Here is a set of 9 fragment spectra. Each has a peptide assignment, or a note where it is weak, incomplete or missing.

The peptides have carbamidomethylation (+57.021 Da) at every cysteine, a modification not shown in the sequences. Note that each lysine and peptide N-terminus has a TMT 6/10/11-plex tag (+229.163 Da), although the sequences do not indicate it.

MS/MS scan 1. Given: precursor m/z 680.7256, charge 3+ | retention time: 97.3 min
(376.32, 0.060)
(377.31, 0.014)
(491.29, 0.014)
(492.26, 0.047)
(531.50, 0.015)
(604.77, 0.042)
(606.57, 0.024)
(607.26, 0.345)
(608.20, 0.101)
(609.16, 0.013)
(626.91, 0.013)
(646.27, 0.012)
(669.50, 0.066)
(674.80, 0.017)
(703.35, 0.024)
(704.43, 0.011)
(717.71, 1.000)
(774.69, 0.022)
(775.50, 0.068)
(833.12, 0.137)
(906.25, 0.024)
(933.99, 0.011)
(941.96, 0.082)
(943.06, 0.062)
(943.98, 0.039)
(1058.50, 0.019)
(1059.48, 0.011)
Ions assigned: 376.32: y1; 491.29: y2; 492.26: b2; 604.77: b6²⁺; 607.26: b3; 608.20: b3 13C; 703.35: y4; 717.71: y8²⁺; 833.12: b10²⁺
Top hit: FDDPKFEVIDK (prob. 0.99)
Backbone bonds with an ion: 6 of 10

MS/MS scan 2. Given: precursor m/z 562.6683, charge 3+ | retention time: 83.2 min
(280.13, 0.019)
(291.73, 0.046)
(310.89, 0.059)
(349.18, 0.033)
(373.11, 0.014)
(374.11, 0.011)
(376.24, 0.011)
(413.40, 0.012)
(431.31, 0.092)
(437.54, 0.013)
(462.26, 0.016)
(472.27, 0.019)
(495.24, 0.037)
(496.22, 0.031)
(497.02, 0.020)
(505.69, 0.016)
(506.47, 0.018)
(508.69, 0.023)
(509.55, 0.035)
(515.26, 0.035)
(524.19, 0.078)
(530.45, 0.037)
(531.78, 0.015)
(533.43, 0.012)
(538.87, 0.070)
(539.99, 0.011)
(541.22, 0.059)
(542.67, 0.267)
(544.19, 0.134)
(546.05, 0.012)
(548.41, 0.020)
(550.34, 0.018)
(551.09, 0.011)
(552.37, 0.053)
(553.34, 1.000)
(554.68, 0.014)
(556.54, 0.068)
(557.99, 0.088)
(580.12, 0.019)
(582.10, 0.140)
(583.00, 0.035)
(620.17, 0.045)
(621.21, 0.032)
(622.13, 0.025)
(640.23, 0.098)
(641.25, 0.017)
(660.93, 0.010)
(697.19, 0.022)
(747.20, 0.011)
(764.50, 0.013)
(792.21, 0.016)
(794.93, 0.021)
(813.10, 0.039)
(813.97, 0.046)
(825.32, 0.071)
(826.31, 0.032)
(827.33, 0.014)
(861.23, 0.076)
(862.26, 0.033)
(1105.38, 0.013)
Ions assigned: 431.31: y9²⁺; 495.24: y10²⁺; 541.22: b3; 544.19: b9-H2O²⁺ or b9-NH3²⁺; 582.10: y6; 583.00: y6 13C; 640.23: b4; 641.25: b4 13C; 697.19: b5; 825.32: b6; 826.31: b6 13C; 861.23: y9; 862.26: y9 13C
Top hit: TPIVGQPS[-18.0106]IPGGPVR (prob. 0.40)

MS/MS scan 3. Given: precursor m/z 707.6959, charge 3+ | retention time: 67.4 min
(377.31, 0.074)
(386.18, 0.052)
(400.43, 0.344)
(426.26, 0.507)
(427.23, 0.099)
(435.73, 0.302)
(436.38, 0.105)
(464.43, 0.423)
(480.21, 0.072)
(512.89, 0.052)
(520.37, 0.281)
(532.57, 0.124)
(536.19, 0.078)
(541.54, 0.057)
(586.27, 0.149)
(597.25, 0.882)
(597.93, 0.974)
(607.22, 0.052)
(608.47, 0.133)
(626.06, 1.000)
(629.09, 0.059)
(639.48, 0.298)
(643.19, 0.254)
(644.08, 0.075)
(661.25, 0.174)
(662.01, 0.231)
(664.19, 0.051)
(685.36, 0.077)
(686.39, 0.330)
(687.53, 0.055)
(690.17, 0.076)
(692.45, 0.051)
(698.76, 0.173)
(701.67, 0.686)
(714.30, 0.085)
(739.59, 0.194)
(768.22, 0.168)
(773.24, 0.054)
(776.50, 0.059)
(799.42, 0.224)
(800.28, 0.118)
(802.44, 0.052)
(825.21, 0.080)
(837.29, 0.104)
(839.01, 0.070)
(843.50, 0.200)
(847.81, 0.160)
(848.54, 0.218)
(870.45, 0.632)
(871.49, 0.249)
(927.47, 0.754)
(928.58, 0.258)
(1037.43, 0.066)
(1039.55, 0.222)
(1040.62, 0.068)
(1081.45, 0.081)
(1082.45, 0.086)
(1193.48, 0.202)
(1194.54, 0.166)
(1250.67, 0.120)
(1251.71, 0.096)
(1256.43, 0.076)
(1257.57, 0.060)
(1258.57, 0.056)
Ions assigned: 400.43: b7²⁺; 426.26: y4; 427.23: y4 13C; 435.73: b8²⁺; 464.43: b9²⁺; 512.89: b10²⁺; 520.37: y10²⁺; 541.54: b11²⁺; 586.27: y5; 597.25: y12²⁺; 626.06: y13²⁺; 639.48: b13²⁺; 643.19: y6; 644.08: y6 13C; 661.25: y14²⁺; 686.39: b6; 687.53: b6 13C; 701.67: precursor-H2O³⁺; 714.30: y7; 739.59: b15²⁺; 768.22: b16²⁺; 799.42: b7; 800.28: b7 13C; 839.01: b17-H2O²⁺; 843.50: y8; 847.81: b17²⁺; 870.45: b8; 871.49: b8 13C; 927.47: b9; 928.58: b9 13C; 1039.55: y10; 1040.62: y10 13C; 1081.45: b11; 1193.48: y12; 1194.54: y12 13C; 1250.67: y13; 1251.71: y13 13C
Top hit: GEAAAGIAGPGPVEAGCPGPR via the M+1 peak (prob. 0.99)
Backbone bonds with an ion: 11 of 20

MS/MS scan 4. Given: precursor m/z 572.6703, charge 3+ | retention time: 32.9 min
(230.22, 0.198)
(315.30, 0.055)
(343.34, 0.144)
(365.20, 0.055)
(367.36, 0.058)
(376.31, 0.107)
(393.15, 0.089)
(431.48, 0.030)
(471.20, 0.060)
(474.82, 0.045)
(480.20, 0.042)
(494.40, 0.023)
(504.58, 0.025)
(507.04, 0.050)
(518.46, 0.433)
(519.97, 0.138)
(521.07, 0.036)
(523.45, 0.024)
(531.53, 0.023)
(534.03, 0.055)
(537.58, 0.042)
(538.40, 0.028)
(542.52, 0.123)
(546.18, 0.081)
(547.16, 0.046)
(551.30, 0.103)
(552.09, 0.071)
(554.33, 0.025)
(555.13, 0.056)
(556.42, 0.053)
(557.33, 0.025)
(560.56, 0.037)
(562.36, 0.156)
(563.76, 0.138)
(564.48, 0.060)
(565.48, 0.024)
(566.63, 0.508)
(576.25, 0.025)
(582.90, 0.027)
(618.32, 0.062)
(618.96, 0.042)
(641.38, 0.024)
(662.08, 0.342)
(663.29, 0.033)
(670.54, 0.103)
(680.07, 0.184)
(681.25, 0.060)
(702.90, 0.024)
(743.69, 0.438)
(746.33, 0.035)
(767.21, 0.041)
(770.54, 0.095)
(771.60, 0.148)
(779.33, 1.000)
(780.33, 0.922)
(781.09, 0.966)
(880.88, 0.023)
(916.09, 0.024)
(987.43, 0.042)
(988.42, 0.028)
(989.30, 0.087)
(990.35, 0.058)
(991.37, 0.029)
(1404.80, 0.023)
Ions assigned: 365.20: a1; 367.36: y2²⁺; 376.31: y1; 393.15: b1; 431.48: y3²⁺; 474.82: y4²⁺; 480.20: b2; 518.46: y5²⁺; 551.30: b3; 566.63: precursor-H2O³⁺; 582.90: y6²⁺; 618.32: y7²⁺; 662.08: y8²⁺; 670.54: b8²⁺; 680.07: b4; 681.25: b4 13C; 767.21: b5
Top hit: YSAESSQKK via the M+1 peak (prob. 0.99)
Backbone bonds with an ion: 8 of 8

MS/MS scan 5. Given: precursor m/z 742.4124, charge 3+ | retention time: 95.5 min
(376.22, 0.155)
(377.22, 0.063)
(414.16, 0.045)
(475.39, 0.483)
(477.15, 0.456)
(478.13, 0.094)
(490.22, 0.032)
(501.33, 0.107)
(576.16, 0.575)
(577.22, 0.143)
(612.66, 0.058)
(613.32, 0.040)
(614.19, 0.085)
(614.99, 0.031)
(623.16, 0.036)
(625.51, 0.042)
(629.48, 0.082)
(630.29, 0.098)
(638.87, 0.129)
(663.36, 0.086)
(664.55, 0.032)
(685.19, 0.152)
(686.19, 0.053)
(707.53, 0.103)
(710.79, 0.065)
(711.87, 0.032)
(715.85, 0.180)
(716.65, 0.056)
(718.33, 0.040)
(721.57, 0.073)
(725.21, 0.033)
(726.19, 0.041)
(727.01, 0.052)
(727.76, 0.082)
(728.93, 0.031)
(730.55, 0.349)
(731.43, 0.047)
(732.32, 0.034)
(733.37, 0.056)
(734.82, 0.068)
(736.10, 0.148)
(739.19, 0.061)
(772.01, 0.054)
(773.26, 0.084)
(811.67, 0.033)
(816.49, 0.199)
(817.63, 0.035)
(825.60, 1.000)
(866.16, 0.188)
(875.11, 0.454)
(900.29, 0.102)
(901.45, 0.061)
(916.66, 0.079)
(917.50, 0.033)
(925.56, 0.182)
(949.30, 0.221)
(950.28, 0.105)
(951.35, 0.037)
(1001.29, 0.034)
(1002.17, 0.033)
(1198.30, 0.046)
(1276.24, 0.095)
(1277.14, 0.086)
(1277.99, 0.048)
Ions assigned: 376.22: y1; 414.16: b2; 475.39: y6²⁺; 477.15: y2; 478.13: y2 13C; 501.33: b8²⁺; 576.16: y3; 577.22: y3 13C; 612.66: y8²⁺; 614.19: b4; 638.87: b10²⁺; 663.36: y9²⁺; 685.19: b5; 686.19: b5 13C; 727.76: y10²⁺; 739.19: y4; 816.49: b13-H2O²⁺; 825.60: b13²⁺; 875.11: b14²⁺; 900.29: b7; 901.45: b7 13C; 925.56: b15²⁺; 949.30: y6; 950.28: y6 13C; 1001.29: b8; 1276.24: b10; 1277.14: b10 13C
Top hit: AITVASQTN[+0.9840]CPLYVTK (prob. 0.95)
Backbone bonds with an ion: 11 of 15

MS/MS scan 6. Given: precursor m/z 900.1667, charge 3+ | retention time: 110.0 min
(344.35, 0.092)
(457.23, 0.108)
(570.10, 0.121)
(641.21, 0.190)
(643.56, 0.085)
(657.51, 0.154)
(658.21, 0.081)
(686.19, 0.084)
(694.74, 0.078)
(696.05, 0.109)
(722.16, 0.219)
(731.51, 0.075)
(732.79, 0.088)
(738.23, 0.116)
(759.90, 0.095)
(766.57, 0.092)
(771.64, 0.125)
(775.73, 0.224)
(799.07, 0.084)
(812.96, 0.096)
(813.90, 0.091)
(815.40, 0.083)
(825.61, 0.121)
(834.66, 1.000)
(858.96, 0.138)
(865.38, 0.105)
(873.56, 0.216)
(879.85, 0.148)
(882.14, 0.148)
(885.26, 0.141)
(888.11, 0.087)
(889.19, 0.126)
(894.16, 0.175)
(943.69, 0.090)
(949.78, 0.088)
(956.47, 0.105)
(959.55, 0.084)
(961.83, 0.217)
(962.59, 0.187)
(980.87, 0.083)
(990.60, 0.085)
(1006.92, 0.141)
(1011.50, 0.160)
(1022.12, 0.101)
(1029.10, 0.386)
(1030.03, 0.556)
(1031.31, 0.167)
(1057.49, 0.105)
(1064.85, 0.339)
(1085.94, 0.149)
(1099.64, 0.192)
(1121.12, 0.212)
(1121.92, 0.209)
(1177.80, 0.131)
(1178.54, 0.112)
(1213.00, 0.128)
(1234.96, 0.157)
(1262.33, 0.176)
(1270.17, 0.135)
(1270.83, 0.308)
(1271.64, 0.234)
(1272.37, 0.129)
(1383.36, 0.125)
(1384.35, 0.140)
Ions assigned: 457.23: b2; 570.10: b3; 641.21: b4; 643.56: y10²⁺; 686.19: y5; 738.23: b5; 834.66: y13²⁺ or b12²⁺; 949.78: b14²⁺; 980.87: y15²⁺; 1011.50: y8-H2O; 1029.10: y16²⁺; 1064.85: y17²⁺; 1099.64: b16²⁺; 1121.12: y18²⁺; 1177.80: y19²⁺; 1213.00: b18²⁺; 1262.33: b19²⁺
Top hit: NLLAPYEQRPWAQTNWILVR via the M+1 peak (prob. 0.99)
Backbone bonds with an ion: 11 of 19

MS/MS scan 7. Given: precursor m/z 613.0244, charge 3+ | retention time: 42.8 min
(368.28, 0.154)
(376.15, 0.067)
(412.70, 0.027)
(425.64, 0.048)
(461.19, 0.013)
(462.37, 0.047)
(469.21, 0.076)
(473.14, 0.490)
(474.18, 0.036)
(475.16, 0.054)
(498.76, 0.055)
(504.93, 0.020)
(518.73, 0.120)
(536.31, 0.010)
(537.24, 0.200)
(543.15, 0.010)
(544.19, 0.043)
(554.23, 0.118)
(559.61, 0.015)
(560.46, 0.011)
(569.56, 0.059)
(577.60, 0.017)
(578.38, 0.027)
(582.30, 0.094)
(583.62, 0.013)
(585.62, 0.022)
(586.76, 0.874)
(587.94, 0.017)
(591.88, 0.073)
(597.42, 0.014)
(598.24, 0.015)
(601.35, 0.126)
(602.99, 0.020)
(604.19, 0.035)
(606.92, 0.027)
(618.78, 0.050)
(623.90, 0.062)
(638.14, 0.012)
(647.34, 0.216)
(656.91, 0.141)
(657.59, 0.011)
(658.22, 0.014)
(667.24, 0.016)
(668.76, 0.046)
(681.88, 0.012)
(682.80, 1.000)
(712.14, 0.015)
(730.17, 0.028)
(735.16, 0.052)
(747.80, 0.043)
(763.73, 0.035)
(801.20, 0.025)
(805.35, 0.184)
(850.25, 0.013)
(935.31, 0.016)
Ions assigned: 376.15: y1; 412.70: b5²⁺; 469.21: b6²⁺; 473.14: y2; 474.18: y2 13C; 518.73: b7²⁺; 544.19: y3; 554.23: b8²⁺; 601.35: y4; 647.34: b10²⁺; 682.80: b11²⁺
Top hit: SHEIQLVAEGAPK (prob. 0.99)
Backbone bonds with an ion: 8 of 12

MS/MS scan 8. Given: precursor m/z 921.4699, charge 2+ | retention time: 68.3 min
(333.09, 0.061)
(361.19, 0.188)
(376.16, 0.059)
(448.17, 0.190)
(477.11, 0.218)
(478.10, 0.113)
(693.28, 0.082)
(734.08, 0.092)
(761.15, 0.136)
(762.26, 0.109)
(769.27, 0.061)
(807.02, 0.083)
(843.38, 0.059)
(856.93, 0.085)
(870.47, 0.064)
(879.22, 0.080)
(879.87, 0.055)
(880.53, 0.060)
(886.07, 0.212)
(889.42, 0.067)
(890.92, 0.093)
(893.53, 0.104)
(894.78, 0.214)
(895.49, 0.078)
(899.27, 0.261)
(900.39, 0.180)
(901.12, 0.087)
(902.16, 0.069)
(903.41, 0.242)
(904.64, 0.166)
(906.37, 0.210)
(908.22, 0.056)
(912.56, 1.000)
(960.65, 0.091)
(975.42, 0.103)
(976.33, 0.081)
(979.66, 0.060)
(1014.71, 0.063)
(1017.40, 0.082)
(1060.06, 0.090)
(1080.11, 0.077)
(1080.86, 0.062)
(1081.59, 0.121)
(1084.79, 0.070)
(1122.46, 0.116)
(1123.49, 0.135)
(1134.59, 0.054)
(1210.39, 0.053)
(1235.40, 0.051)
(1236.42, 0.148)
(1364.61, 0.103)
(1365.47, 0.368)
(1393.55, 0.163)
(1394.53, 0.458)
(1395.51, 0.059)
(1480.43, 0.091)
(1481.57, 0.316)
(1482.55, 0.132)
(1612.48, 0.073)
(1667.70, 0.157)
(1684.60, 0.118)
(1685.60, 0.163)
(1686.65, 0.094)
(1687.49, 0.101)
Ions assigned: 333.09: a1; 361.19: b1; 448.17: b2; 477.11: y4; 761.15: b5; 975.42: b7; 976.33: b7 13C; 1122.46: b8; 1364.61: b10; 1393.55: y12
Top hit: MSPSETLFLESTNR via the M+1 peak (prob. 0.95)
Backbone bonds with an ion: 6 of 13

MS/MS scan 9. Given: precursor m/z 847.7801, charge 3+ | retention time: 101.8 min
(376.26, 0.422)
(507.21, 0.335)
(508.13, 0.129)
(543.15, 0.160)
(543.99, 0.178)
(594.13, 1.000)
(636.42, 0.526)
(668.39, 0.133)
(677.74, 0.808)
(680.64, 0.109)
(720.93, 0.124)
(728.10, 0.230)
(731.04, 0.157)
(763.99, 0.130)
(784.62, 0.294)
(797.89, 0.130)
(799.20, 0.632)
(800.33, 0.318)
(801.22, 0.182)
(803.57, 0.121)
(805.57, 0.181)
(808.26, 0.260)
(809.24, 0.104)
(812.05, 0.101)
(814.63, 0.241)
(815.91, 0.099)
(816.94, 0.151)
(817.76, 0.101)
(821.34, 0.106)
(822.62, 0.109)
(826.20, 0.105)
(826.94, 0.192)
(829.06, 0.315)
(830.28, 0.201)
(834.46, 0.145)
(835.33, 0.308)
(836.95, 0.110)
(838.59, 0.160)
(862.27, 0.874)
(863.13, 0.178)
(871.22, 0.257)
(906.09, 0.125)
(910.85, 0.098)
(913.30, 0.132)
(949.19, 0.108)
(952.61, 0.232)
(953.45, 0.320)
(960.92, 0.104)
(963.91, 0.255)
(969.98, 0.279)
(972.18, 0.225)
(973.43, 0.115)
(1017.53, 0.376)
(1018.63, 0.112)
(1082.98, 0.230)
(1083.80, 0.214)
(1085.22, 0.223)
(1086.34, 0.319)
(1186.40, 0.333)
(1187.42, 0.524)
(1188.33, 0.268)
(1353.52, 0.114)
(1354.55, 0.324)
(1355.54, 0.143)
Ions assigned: 376.26: y1; 507.21: y2; 508.13: y2 13C; 636.42: y3; 677.74: y10²⁺; 728.10: y11²⁺ or b11²⁺; 763.99: b12²⁺; 784.62: y12²⁺; 799.20: y4; 800.33: y4 13C; 814.63: b13²⁺; 871.22: b14²⁺; 952.61: b15²⁺; 1082.98: b17²⁺; 1186.40: b8; 1353.52: y10
Top hit: WDEALQLTPGDATLYEMK via the M+2 peak (prob. 0.90); or WDEALQ[+0.9840]LTPGDATLYEMK via the M+1 peak (prob. 0.05)
A deamidated peptide is hard to tell from a heavier isotope of the unmodified one.
Backbone bonds with an ion: 8 of 17

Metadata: The biological material was derived from Mus musculus. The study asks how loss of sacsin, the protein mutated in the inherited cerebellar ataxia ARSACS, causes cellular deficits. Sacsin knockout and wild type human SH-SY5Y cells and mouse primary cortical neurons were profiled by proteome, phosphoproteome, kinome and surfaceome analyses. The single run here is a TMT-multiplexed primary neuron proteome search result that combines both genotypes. The digest was prepared with trypsin. Fragmentation = CID. Fragment tolerance: 0.5 m/z.